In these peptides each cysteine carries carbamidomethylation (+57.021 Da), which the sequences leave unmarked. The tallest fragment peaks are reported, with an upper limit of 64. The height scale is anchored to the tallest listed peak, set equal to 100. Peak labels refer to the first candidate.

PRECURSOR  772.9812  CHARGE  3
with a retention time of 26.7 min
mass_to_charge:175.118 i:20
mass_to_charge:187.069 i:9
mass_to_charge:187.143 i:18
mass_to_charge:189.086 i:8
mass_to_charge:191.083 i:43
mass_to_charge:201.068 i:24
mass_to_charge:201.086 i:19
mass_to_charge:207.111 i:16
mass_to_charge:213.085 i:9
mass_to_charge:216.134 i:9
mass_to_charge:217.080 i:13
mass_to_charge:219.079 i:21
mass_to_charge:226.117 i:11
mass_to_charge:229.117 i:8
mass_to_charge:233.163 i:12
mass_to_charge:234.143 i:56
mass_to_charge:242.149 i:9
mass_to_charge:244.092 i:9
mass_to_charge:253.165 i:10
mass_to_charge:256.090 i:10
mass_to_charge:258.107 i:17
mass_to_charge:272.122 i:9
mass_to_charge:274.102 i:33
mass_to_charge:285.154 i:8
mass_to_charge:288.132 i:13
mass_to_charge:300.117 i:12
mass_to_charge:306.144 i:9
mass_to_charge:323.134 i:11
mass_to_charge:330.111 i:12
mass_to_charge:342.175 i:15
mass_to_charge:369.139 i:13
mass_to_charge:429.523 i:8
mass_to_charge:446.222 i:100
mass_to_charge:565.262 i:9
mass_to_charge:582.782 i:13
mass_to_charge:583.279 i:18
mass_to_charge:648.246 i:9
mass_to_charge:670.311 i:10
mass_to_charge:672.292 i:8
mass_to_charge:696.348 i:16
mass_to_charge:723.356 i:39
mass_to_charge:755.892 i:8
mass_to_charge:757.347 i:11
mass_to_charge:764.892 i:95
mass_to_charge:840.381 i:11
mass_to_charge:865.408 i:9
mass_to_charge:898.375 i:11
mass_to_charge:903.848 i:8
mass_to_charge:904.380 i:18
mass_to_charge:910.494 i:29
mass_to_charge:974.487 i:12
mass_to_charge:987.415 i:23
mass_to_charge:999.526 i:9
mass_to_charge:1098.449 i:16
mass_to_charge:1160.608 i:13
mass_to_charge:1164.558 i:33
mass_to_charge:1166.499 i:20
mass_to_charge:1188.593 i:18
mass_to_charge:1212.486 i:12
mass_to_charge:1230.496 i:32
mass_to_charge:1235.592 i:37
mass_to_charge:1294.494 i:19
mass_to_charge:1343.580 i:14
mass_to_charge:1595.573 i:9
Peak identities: y4 (446.222); y2 (234.143); a2 (191.083); int(SEG) (274.102); y11-CH4SO (1230.496); b2-H2O (201.068); y9-CH4SO (987.415); b2 (219.079); y11 (1294.494); y8 (904.380); y5 (583.279); int(EGA) (258.107); y12-CH4SO (1343.580); int(ASF-H2O) (288.132); b3-H2O (330.111); int(PDS) (300.117); y8-CH4SO (840.381); y7 (757.347); int(SEG-H2O) (256.090); y6 (670.311); int(AEA) (272.122); y2-H2O (216.134); int(ASF) (306.144)
Possible identities:
* MSEGAEASFIDQM[+15.9949]M[+15.9949]SSHPDSK (fairly high, 90%)
Modified residues: oxidation on M13 and oxidation on M14; Molecular formula: C93H145N25O38S3; Precursor error: -5.5 ppm; Explained intensity: 44%; Backbone bonds with an ion: 8 of 20; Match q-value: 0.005; Organism: Flavobacterium johnsoniae; Precursor neutral mass: 2315.922 Da

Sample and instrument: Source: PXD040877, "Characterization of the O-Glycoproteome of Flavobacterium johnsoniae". This one is from Flavobacterium johnsoniae UW101. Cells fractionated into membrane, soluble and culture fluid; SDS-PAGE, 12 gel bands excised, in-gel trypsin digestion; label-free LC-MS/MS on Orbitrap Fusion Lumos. Sample conditions: strain: UW101; material: soluble fraction; extract: SDS-PAGE gel bands, trypsin digest. Proteolytic enzyme: trypsin. What were the spectra measured on? Orbitrap Fusion Lumos.